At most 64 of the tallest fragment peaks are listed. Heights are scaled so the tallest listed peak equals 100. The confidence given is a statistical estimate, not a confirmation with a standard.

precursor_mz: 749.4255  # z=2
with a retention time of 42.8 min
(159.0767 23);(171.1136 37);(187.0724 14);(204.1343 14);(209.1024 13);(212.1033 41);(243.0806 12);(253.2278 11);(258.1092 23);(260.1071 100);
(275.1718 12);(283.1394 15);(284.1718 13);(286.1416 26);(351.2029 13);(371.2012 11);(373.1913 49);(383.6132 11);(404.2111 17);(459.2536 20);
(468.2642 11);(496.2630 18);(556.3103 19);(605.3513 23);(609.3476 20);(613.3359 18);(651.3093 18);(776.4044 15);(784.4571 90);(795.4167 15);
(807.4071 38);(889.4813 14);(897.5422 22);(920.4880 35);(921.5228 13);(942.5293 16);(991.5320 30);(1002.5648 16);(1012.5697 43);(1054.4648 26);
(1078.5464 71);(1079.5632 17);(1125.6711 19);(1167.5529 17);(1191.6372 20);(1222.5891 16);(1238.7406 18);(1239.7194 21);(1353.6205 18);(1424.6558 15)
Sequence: MQLLDLPGIIEGAK (confidence 99%)
Molecular formula: C67H116N16O20S; Precursor mass error: +6.1 ppm; Matched intensity: 33%; Backbone bonds with an ion: 7 of 13; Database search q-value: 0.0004; Residues the ladder does not order: M1-Q2, P7-I10, G12-K14
Peak annotations:
275.17  y3
404.21  y4
784.46  y8
897.54  y9
1012.57  y10
1238.74  y12
260.11  b2
373.19  b3
243.08  b2-NH3
468.26  b4-H2O
258.11  internal EGA

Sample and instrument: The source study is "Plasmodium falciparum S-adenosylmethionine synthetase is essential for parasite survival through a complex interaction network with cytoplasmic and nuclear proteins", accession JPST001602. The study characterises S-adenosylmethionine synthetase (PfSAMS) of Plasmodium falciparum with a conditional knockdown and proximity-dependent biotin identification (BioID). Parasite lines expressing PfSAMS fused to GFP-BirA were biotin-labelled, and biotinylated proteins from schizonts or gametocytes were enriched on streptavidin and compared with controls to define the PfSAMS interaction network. Enzyme used for proteolysis: trypsin. Fragmentation | HCD.